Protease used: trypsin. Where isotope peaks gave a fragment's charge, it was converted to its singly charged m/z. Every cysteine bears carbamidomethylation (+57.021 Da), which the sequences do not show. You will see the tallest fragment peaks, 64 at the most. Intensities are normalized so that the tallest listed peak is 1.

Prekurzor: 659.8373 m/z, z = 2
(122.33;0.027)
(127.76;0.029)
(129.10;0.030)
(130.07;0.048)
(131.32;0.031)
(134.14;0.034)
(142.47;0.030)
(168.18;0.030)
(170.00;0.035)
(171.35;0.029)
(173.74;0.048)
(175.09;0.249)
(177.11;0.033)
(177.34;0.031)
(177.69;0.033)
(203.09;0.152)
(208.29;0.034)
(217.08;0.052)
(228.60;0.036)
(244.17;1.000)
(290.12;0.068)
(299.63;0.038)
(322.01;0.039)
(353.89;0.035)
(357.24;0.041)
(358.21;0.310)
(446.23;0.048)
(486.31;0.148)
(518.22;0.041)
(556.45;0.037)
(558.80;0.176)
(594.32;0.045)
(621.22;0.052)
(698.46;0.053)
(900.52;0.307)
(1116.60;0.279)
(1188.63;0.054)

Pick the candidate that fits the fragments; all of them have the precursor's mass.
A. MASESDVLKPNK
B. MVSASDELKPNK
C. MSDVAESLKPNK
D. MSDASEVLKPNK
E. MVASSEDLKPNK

A fits best. Matching the b and y ions to the spectrum gives 10 for A, 3 for B, 3 for C, 5 for D and 3 for E.

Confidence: 99%
Ions assigned: 358.21 [y3]; 486.31 [y4]; 698.46 [y6]; 900.52 [y8]; 1116.60 [y10]; 558.80 [y10++]; 594.32 [y11++]; 203.09 [b2]; 290.12 [b3]; 621.22 [b6]; 129.10 [y1-H2O]; 175.09 [a2]; 217.08 [internal-SE]